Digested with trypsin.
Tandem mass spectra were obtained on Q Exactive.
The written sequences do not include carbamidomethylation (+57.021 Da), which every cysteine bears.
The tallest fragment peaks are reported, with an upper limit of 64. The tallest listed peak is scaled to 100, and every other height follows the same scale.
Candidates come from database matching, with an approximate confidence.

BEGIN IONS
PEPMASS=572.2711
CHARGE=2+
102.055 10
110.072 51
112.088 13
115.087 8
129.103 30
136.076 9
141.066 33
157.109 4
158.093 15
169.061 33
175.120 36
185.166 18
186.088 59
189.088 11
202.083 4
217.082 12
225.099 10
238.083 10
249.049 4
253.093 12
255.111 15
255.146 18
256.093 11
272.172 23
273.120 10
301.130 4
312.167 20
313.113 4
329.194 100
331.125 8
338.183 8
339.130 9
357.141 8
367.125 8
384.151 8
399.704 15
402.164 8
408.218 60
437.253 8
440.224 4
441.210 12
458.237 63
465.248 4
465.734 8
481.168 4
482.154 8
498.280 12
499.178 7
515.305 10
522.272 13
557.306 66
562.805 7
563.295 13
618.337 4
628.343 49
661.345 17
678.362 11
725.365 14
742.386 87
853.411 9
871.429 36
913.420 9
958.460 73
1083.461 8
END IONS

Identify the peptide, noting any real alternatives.
ANSENAVEGPR - 99%

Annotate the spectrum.
329.194: y(3)
742.386: y(7)
958.460: y(9)
557.306: y(5)
458.237: y(4)
186.088: b(2)
628.343: y(6)
175.120: y(1)
871.429: y(8)
169.061: b(2)-NH3
272.172: y(2)
312.167: y(3)-NH3
255.146: y(2)-NH3
255.111: b(3)-H2O
158.093: a(2)
725.365: y(7)-NH3
112.088: imm R-NH3
217.082: SE internal
441.210: y(4)-NH3
256.093: b(3)-NH3
189.088: SE-CO internal
273.120: b(3)
102.055: imm E
853.411: y(8)-H2O
402.164: b(4)
331.125: NSE internal
384.151: b(4)-H2O
499.178: b(5)-NH3
157.109: y(1)-H2O
202.083: NS internal
440.224: y(4)-H2O
313.113: NSE-H2O internal